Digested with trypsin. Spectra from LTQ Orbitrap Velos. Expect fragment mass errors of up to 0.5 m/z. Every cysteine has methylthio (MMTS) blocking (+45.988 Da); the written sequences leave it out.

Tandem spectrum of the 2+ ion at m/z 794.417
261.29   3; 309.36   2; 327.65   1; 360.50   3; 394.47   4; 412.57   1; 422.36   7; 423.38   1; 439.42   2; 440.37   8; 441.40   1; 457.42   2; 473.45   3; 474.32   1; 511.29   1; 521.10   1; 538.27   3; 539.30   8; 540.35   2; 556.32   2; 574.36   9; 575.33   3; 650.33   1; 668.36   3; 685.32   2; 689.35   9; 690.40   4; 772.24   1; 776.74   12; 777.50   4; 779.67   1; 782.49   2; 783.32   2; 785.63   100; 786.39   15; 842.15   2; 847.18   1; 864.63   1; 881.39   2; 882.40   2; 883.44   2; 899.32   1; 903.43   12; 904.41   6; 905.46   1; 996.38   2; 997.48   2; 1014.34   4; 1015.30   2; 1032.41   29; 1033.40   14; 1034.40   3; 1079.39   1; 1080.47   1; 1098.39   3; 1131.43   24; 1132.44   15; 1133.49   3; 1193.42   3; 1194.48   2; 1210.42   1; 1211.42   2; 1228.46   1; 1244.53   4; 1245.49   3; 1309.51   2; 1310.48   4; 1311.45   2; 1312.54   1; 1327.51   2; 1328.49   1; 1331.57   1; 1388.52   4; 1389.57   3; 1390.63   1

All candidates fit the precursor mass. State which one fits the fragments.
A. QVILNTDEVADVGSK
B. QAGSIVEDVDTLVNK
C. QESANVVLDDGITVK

B = QAGSIVEDVDTLVNK. Matched fragment ions of the b and y series: 0 for A, 19 for B and 0 for C.

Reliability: 0.99
Fragment ions: y2 at 261.29, y4 at 473.45, y4+i at 474.32, b6-18 at 538.27, b6-17 at 539.30, b6-17+i at 540.35, y5 at 574.36, y5+i at 575.33, b7-17 at 668.36, y6 at 689.35, y6+i at 690.40, b8-17 at 783.32, prec-18^2 at 785.63, y8 at 903.43, y8+i at 904.41, b10-18 at 996.38, y9 at 1032.41, y9+i at 1033.40, b11-17 at 1098.39, y10 at 1131.43, y10+i at 1132.44, y11 at 1244.53, y11+i at 1245.49, b13-17 at 1310.48, b13-17+i at 1311.45, b13 at 1327.51, b13+i at 1328.49, y13 at 1388.52, y13+i at 1389.57